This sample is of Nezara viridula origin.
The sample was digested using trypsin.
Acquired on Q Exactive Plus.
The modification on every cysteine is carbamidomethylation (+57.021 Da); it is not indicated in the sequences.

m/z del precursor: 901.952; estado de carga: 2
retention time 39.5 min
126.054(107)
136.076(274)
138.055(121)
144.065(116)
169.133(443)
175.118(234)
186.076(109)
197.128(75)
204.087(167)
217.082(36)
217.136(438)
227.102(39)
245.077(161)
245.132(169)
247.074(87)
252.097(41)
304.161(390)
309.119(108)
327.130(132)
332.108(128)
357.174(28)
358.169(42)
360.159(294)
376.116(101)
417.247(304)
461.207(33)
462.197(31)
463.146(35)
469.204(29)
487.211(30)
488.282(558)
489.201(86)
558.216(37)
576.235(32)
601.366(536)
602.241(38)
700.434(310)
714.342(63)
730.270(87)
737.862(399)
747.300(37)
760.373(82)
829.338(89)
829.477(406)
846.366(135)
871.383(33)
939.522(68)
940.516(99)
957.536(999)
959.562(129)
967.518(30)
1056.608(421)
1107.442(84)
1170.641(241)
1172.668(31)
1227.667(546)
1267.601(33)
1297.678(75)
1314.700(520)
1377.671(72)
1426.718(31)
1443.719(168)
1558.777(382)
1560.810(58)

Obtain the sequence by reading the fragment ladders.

Taking the precursor at m/z 901.952 with its charge of 2+, we get a neutral mass of 1801.889 Da.

The y-ion series, read from the C-terminus, with a start of 19.018 (water plus a proton):
y1 175.118: +156.100 = R
y2 304.161: +129.043 = E
y3 417.247: +113.086 = L/I
y4 488.282: +71.035 = A
y5 601.366: +113.084 = L/I
y6 700.434: +99.068 = V
y7 829.477: +129.043 = E
y8 957.536: +128.059 = Q
y9 1056.608: +99.072 = V
y10 1170.641: +114.033 = N
y11 1227.667: +57.026 = G
y12 1314.700: +87.033 = S
y14 1558.777: +244.077 = possibly D + E, or M(+15.99) + P (order not shown)
MH+ minus the last y ion: 244.12 = possibly F + P, or L/I + M (order not shown)

The b series is read from the N-terminus and starts from a proton (1.007):
b2 245.132: +244.125 = possibly F + P, or L/I + M (order not shown)
b3 360.159: +115.027 = D
b4 489.201: +129.042 = E
b5 576.235: +87.034 = S
b7 747.300: +171.065 = possibly G + N (order not shown)
b8 846.366: +99.066 = V

Together the steps give {244.125}DESGNVQEVLALER, with each open stretch written as its mass. Leu and Ile weigh the same, so both are written L.

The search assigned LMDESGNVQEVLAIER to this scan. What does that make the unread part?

- LM: calculated 244.125, observed 244.125
Its calculated mass is 1801.888 Da, and the precursor gives 1801.889.

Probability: 99%
Peak labels: 957.536 y8+; 488.282 y4+; 1227.667 y11+; 601.366 y5+; 1314.700 y12+; 217.136 a2+; 1056.608 y9+; 829.477 y7+; 304.161 y2+; 1558.777 y14+; 700.434 y6+; 417.247 y3+; 360.159 b3+; 1170.641 y10+; 175.118 y1+; 245.132 b2+; 245.077 internal DE; 846.366 b8+; 332.108 internal DES; 376.116 internal MDE; 940.516 y8-NH3+; 829.338 b8-NH3+; 730.270 b7-NH3+; 247.074 internal MD; 489.201 b4+; 1297.678 y12-NH3+; 939.522 y8-H2O+; 747.300 b7+; 217.082 internal ES; 463.146 internal MDES; 461.207 a4+; 576.235 b5+; 1426.718 y13-NH3+; 357.174 internal VQE